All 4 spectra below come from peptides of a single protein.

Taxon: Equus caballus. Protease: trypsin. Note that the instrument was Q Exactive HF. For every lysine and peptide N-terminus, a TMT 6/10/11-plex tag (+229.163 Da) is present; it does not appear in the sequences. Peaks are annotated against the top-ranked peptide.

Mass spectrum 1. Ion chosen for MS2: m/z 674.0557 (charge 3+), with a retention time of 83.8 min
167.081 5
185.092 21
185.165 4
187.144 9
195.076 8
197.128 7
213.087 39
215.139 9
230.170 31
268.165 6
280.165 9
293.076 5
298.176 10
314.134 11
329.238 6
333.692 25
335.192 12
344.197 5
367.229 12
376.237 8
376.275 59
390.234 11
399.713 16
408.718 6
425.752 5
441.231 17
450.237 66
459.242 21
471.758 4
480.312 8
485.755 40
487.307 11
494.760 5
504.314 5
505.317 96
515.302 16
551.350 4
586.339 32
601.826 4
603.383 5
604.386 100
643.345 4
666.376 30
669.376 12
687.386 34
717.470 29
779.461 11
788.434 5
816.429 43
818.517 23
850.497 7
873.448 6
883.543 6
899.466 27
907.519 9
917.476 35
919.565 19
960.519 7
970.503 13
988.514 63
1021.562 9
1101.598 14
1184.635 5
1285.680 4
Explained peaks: 187.14 int LT-28, 197.13 int LT-18, 215.14 int LT, 230.17 intact tag, 329.24 b1, 376.28 y1, 487.31 a3, 505.32 y2, 515.30 b3, 586.34 b4, 604.39 y3, 669.38 b5-18, 687.39 b5, 717.47 y4, 788.43 a6, 816.43 b6, 818.52 y5, 899.47 b7-18, 917.48 b7, 919.57 y6, 960.52 a8, 970.50 b8-18, 988.51 b8, 1101.60 b9, 1184.64 b10-18, 1285.68 b11-18
Proposed peptides:
#1 VGEATETALTTLVEK (prob. 99%)

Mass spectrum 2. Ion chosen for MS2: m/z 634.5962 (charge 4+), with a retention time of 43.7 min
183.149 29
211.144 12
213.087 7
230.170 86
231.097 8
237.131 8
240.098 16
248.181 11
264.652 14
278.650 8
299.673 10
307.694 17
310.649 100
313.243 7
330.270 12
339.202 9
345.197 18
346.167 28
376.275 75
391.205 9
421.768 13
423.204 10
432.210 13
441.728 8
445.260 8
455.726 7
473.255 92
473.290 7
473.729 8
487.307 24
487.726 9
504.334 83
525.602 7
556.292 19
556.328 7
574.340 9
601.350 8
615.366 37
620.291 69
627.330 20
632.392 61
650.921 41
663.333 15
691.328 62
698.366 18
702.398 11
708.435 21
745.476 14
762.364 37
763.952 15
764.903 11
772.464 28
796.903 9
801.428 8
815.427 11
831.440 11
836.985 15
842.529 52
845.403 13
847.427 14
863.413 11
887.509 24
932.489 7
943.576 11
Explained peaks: 183.15 int PL-28, 211.14 int PL, 213.09 int TE-18, 230.17 intact tag, 231.10 int TE, 339.20 int PLQ, 345.20 b1, 376.28 y1, 421.77 y5(2+), 445.26 a2, 473.26 b2, 473.29 int DK, 487.31 y2-17, 504.33 y2, 556.29 b3-64, 556.33 int DKT-18, 574.34 int DKT, 601.35 int QDK, 615.37 y3-17, 620.29 b3, 627.33 b4-64, 632.39 y3, 650.92 y7(2+), 663.33 a4, 691.33 b4, 698.37 b5-64, 702.40 int QDKT, 708.44 y8(2+), 745.48 y4, 762.36 b5, 763.95 y9-17(2+), 772.46 y9(2+), 796.90 b10(2+), 836.99 y10(2+), 842.53 y5, 845.40 b6-18, 847.43 b11(2+), 863.41 b6, 887.51 y11(2+), 943.58 y6
Proposed peptides:
#1 DQM[+15.9949]AATEQDKTPLQQK (prob. 99%)

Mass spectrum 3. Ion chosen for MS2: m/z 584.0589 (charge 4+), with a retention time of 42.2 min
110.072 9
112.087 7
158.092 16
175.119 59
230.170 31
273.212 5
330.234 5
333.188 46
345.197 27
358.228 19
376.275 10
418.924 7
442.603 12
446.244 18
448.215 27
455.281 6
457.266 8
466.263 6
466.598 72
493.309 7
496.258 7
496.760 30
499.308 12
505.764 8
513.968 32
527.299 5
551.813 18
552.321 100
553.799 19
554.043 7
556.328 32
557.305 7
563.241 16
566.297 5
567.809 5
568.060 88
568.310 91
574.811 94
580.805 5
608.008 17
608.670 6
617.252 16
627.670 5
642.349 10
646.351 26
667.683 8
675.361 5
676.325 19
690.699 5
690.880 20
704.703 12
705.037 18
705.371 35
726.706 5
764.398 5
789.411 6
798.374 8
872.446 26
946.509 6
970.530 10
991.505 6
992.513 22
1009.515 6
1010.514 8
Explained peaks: 112.09 immonium R-17, 158.09 y1-17, 175.12 y1, 230.17 intact tag, 333.19 y3, 345.20 b1, 446.24 b2, 448.22 y4, 466.60 b8(3+), 499.31 b5(2+), 563.24 y5, 568.06 precursor-64(4+), 568.31 precursor-64(4+) M+1, 667.68 b13(3+), 676.33 y6, 690.88 b8-17(2+), 764.40 b9-17(2+), 789.41 y7, 872.45 y8-64, 992.51 b13-17(2+)
Proposed peptides:
#1 DTPPKREDM[+15.9949]ILDDSAR (prob. 99%)

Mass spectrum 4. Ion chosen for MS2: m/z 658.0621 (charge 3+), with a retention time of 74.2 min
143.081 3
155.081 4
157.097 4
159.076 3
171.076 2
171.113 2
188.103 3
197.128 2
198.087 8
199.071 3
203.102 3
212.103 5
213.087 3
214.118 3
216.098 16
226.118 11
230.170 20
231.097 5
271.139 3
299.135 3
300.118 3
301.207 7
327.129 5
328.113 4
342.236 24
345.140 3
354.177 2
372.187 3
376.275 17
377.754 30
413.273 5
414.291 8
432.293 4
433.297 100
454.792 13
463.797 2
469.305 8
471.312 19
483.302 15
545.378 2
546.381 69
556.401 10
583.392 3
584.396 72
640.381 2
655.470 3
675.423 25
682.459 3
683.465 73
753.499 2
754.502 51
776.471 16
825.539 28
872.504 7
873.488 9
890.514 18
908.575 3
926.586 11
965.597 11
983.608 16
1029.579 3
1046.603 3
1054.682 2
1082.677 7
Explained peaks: 143.08 int AA, 157.10 int GV, 159.08 int TG, 171.11 int LG, 188.10 int NT-28, 198.09 int NT-18, 203.10 int TE-28, 213.09 int TE-18, 214.12 int VN, 216.10 int NT, 230.17 intact tag, 231.10 int TE, 271.14 int GVN, 301.21 b1, 327.13 int NTE-18, 345.14 int NTE, 372.19 int TGVN, 376.28 y1, 414.29 b2, 433.30 y2, 471.31 b3, 546.38 y3, 556.40 a4, 584.40 b4, 655.47 a5, 675.42 y4, 683.47 b5, 754.50 b6, 776.47 y5, 825.54 b7, 872.50 y6-18, 873.49 y6-17, 890.51 y6, 908.58 b8-18, 926.59 b8, 965.60 b9-18, 983.61 b9, 1029.58 y8-17, 1046.60 y8, 1054.68 a10, 1082.68 b10
Proposed peptides:
#1 ALGIVAATGVNTEIGK (prob. 99%)

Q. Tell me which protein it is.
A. Calcium-transporting ATPase (ATP2A1, A0A5F5PZQ9).

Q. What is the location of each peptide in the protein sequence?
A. ALGIVAATGVNTEIGK (219-234), DQMAATEQDKTPLQQK (237-252), VGEATETALTTLVEK (437-451), DTPPKREDMILDDSAR (567-582).

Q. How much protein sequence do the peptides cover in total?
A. 6% of the protein: 63 of 1000 residues.